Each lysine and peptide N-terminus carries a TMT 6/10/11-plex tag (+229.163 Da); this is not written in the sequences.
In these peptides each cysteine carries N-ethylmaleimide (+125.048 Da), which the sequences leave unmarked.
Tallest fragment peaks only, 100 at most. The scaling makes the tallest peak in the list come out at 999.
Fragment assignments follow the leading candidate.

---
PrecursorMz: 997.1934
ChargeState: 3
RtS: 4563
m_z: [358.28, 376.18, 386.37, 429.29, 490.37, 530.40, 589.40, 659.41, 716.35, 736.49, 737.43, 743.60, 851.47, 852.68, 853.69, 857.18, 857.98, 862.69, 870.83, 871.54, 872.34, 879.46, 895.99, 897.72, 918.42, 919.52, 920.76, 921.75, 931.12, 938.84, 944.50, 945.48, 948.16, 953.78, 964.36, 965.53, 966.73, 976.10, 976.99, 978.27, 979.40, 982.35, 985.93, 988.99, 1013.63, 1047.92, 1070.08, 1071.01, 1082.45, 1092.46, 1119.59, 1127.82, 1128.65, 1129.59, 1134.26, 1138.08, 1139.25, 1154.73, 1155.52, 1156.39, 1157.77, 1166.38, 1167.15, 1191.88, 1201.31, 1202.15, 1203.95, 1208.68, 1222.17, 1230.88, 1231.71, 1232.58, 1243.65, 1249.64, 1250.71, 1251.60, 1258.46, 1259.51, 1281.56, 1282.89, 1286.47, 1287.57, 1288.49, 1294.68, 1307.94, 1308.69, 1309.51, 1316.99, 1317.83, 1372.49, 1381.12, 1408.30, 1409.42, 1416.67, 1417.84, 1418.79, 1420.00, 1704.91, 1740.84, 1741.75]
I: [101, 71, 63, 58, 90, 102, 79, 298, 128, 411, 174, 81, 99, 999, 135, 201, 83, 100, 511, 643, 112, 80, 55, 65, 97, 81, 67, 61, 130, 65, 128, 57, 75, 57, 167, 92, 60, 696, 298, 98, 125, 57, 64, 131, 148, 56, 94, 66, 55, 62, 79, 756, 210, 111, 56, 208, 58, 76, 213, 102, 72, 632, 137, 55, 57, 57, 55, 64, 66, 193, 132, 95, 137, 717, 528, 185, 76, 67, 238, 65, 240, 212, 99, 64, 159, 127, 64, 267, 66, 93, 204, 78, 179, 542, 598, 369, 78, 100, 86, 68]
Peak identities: 852.68 y11++, 1127.82 b16++, 1249.64 y9, 1166.38 y16++, 870.83 b11++, 736.49 y4, 659.41 b4, 1316.99 y19++, 1286.47 b9, 1281.56 y18++, 1155.52 b8, 1287.57 b9 isotope, 1138.08 y15++, 1230.88 y17++, 737.43 y4 isotope, 1307.94 b19++ or y19-H2O++, 1013.63 b14++, 716.35 b5, 530.40 b3, 1156.39 b8 isotope, 358.28 b1 or y1-H2O, 851.47 y5, 918.42 y12++, 1070.08 b15++, 490.37 y2, 1740.84 b11, 589.40 y3, 948.16 b13++, 376.18 y1, 1741.75 b11 isotope, 429.29 b2, 1201.31 b17++
Peptide: QATEGPCNMPKPGMLDFVNK - 0.99
Mods: only the fixed ones; Error: +3.5 ppm; Intensity explained: 45%; Cleavages seen: 15 of 19; Protein's organism: Mus musculus

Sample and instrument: In terms of species, the sample is from Mus musculus. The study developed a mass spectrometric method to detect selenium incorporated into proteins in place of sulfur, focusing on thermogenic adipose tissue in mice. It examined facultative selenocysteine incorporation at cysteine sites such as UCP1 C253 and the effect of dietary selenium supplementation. Enzymatic digestion was performed using trypsin. Instrument: LTQ Orbitrap Velos, CID. The fragment scans are low resolution (about ±0.5 m/z).